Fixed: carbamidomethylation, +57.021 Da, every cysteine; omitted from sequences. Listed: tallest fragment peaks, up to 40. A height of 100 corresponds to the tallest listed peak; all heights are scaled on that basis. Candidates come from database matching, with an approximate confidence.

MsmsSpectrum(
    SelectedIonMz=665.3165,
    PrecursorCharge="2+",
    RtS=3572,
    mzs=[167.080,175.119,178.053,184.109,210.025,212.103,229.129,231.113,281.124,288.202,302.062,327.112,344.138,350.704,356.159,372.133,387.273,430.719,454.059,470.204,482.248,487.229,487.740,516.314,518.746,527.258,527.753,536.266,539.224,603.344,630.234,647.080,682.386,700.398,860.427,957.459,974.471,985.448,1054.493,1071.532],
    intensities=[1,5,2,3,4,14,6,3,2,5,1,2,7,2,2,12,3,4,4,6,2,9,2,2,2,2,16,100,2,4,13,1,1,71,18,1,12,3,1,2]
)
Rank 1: (-17.03)-QFPNCPSEVIR (firm, 99%)
PTMs: cyclisation to pyroglutamate on the N-terminus | Mass error: +0.1 ppm | Share of listed intensity explained: 86% | Bonds covered: 9 of 10 | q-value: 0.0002 | Source protein: Pre-mRNA-splicing factor brr2 (brr2, Q9UT24) | Residues: 1169-1179 | Protein's organism: Schizosaccharomyces pombe | Observed mass: 1328.618 Da | Order not fixed by the main ion series: Q1-F2
Interpreted peaks:
175.119	y1
184.109	internal-PN-CO
212.103	internal-PN
231.113	a2
288.202	y2
350.704	y6++
356.159	b3
372.133	internal-PNC
387.273	y3
430.719	y7++
470.204	b4
487.740	y8++
516.314	y4
527.258	y9-H2O++
527.753	y9-NH3++
536.266	y9++
603.344	y5
630.234	b5
682.386	y6-H2O
700.398	y6
860.427	y7
974.471	y8
1054.493	y9-NH3
1071.532	y9

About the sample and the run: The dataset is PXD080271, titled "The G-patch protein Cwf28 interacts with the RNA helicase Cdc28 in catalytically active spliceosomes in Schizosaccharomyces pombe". organism=Schizosaccharomyces pombe. Tandem affinity purification of Cwf28-TAP complexes; DTT reduction, iodoacetamide alkylation, overnight trypsin digestion, C18 microtip cleanup; nanoLC C18 60-min gradient on Orbitrap Elite, DDA Top15 HCD; technical duplicates; MaxQuant iBAQ. Conditions of this sample: strain: h- cwf28-TAP::KanMX4; genotype: Cwf28 C-terminally TAP-tagged; material: tandem affinity purification eluate from cells; treatment: bait: Cwf28-TAP; medium: YE + 5S, 32 °C; extract: tandem affinity purification, tryptic digest. The peptides come from proteins digested with trypsin. Data were collected with HCD fragmentation on LTQ Orbitrap Elite.